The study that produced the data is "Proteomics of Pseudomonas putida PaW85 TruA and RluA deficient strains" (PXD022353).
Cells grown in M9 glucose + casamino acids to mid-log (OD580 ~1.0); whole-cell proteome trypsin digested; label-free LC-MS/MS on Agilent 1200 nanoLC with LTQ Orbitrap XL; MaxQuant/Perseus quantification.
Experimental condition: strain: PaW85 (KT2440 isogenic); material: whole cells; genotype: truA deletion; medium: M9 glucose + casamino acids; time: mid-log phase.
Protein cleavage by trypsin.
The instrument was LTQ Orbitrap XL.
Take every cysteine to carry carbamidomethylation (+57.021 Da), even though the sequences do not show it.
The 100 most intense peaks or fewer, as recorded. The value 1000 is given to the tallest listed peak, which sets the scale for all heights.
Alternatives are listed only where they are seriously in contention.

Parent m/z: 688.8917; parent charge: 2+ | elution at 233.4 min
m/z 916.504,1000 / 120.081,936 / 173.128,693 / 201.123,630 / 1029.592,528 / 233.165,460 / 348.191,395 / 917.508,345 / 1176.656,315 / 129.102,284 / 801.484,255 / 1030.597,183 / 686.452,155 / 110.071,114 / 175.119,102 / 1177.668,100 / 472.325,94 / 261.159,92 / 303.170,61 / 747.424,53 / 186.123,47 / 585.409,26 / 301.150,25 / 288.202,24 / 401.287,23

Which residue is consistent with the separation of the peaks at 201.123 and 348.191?
Spacing 147.068 -> phenylalanine (F), residue mass 147.068.

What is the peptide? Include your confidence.
  SLFIDDTLAILR 99%

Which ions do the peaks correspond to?
imm(F): 120.081
a2: 173.128
y1: 175.119
b2: 201.123
int. LF-CO: 233.165
int. LF: 261.159
y2: 288.202
b3: 348.191
y3: 401.287
y4: 472.325
y5: 585.409
y6: 686.452
y7: 801.484
y8: 916.504
y8 M+1: 917.508
y9: 1029.592
y9 M+1: 1030.597
y10: 1176.656
y10 M+1: 1177.668

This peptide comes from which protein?
Purine nucleotidase (yrfG, Q88R75), residues 168 to 179.

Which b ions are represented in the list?
b2 and b3.

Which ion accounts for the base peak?
Peak m/z 916.504 -> y8: the last 8 residues (DDTLAILR), charge 1+.

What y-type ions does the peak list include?
y1, y2, y3, y4, y5, y6, y7, y8, y9 and y10.